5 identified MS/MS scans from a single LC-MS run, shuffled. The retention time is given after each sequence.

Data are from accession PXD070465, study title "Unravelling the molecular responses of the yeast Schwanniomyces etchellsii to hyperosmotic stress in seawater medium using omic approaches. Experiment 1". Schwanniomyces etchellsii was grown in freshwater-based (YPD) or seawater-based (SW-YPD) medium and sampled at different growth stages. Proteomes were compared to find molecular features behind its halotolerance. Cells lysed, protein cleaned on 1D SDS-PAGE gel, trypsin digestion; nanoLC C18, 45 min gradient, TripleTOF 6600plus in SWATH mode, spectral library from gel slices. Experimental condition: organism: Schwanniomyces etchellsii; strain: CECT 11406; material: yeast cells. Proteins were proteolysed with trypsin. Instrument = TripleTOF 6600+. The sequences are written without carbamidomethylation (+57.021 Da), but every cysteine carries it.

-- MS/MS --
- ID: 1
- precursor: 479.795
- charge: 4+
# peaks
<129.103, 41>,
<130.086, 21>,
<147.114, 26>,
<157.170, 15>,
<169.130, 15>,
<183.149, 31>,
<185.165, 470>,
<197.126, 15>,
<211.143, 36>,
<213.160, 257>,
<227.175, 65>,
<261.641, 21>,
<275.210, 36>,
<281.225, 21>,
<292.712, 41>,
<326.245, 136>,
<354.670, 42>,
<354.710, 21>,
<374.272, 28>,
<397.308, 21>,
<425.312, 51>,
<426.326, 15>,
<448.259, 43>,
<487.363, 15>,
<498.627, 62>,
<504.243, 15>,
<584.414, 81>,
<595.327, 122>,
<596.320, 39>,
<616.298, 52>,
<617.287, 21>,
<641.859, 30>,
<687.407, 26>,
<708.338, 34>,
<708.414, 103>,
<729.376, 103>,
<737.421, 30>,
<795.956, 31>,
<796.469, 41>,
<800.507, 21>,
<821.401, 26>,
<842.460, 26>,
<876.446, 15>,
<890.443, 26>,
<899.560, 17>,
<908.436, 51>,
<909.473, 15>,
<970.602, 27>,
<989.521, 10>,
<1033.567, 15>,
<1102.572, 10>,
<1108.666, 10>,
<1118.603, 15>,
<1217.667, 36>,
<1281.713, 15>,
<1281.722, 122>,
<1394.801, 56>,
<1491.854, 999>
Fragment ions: 147.114 is y1 +K | 275.210 is y2 +K | 374.272 is y3 +V | 487.363 is y4 +I | 584.414 is y5 +P | 292.712 is y5^2 | 899.560 is y8 +DLS | 970.602 is y9 +A | 1281.713 is y12 +SSH | 1394.801 is y13 +L | 1491.854 is y14 +P | 795.956 is y15^2 +V | 213.160 is b2 +VL | 326.245 is b3 +L | 425.312 is b4 +V | 129.103 is y1-H2O | 130.086 is y1-NH3 | 737.421 is y14-H2O^2 | 185.165 is a2 | 183.149 is internal PL-CO | 211.143 is internal PL | 227.175 is internal LL
Ranking:
- VLLVPLSSHADLSPIVKK: 0.99
Retention time: 23.2 min

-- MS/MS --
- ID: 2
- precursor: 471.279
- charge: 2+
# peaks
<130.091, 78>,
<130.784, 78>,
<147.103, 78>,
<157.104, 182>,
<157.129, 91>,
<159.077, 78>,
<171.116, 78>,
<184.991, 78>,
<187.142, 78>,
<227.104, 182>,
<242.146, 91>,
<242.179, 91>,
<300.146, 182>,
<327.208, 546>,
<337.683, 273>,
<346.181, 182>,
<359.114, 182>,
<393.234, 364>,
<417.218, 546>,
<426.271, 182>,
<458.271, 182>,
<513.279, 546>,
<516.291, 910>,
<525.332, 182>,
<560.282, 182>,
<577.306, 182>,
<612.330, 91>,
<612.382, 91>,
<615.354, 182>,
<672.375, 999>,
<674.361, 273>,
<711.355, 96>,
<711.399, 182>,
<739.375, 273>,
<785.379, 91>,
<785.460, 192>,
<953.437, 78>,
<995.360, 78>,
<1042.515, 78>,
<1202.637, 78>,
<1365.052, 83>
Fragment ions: 346.181 is y4 | 417.218 is y5 +A | 516.291 is y6 +V | 615.354 is y7 +V | 672.375 is y8 +G | 785.460 is y9 +I | 393.234 is y9^2 | 327.208 is b4 | 426.271 is b5 +V | 525.332 is b6 +V
Ranking:
- GVIGVVAGGGR: 0.99
Retention time: 14.0 min

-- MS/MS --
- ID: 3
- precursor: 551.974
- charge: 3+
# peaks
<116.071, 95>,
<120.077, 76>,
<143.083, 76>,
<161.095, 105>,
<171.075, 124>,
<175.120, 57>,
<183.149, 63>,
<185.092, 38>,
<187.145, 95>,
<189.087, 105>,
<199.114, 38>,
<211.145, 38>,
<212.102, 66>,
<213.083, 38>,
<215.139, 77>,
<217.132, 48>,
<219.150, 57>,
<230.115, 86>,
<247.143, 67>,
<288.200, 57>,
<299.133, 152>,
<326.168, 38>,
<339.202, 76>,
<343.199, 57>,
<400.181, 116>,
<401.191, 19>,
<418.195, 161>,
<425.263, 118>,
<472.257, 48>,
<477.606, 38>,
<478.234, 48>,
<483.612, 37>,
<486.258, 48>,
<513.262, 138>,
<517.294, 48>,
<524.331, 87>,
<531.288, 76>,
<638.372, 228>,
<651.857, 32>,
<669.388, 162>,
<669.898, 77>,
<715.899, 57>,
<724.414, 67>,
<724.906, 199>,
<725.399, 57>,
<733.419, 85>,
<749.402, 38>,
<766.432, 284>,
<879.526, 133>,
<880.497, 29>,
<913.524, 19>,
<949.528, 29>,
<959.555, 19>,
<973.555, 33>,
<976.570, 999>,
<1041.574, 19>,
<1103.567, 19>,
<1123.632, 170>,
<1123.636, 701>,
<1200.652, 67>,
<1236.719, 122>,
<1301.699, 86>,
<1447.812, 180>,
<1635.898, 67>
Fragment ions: 175.120 is y1 +R | 288.200 is y2 +I | 425.263 is y3 +H | 524.331 is y4 +V | 638.372 is y5 +N | 766.432 is y6 +Q | 879.526 is y7 +L | 976.570 is y8 +P | 1123.636 is y9 +F | 1236.719 is y10 +I | 669.388 is y11^2 +T | 733.419 is y12^2 +Q | 189.087 is b2 +ST | 418.195 is b4 +QT | 749.402 is y6-NH3 | 959.555 is y8-NH3 | 1447.812 is y12-H2O | 724.414 is y12-H2O^2 | 724.906 is y12-NH3^2 | 171.075 is b2-H2O | 299.133 is b3-H2O | 400.181 is b4-H2O | 513.262 is b5-H2O | 161.095 is a2 | 183.149 is internal PL-CO | 187.145 is internal TI-CO | 211.145 is internal PL | 212.102 is internal TQ-H2O | 215.139 is internal TI | 230.115 is internal TQ | 339.202 is internal PLQ | 343.199 is internal QTI
Ranking:
- STQTIFPLQNVHIR: 0.99
Retention time: 24.3 min

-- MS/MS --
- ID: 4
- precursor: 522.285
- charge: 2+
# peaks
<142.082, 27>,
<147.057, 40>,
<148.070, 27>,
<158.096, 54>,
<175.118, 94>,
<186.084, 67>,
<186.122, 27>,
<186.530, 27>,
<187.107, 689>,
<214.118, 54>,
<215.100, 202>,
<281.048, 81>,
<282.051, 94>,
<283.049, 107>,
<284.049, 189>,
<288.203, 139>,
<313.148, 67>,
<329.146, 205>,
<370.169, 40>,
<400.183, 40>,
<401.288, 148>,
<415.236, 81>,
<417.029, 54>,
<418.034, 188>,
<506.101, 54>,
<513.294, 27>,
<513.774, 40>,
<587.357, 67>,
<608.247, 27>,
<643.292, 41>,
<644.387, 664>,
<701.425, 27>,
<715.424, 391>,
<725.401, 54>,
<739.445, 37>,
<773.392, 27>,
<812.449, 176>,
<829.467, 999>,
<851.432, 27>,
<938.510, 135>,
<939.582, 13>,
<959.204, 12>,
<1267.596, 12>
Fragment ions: 175.118 is y1 +R | 288.203 is y2 +I | 401.288 is y3 +L | 587.357 is y4 +W | 644.387 is y5 +G | 715.424 is y6 +A | 829.467 is y7 +N | 415.236 is y7^2 | 215.100 is b2 +DV | 329.146 is b3 +N | 400.183 is b4 +A | 643.292 is b6 +GW | 812.449 is y7-NH3 | 851.432 is b8-H2O | 187.107 is a2 | 513.774 is parent-NH3^2 | 186.122 is internal VN-CO | 214.118 is internal VN
Ranking:
- DVNAGWLIR: 0.99
Retention time: 26.6 min

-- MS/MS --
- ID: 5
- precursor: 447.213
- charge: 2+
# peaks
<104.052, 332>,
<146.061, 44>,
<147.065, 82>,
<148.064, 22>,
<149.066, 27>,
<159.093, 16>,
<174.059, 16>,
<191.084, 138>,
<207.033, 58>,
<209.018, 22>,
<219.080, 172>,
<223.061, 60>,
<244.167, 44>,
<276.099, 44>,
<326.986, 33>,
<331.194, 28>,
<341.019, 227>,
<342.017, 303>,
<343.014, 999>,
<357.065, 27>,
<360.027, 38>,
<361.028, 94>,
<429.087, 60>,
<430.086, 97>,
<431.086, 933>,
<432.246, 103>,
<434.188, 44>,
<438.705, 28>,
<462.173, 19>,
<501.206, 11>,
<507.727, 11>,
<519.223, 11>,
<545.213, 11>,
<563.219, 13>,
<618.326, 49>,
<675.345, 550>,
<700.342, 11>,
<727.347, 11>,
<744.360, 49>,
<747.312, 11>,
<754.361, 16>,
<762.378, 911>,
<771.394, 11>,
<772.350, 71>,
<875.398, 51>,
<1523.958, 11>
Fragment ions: 244.167 is y2 +PK | 331.194 is y3 +S | 432.246 is y4 +T | 618.326 is y5 +W | 675.345 is y6 +G | 762.378 is y7 +S | 219.080 is b2 +MS | 276.099 is b3 +G | 462.173 is b4 +W | 563.219 is b5 +T | 747.312 is b7 +SP | 744.360 is y7-H2O | 545.213 is b5-H2O | 191.084 is a2 | 434.188 is a4 | 438.705 is parent-NH3^2 | 104.052 is imm. M | 159.093 is imm. W
Ranking:
- MSGWTSPK: 0.99
Retention time: 11.0 min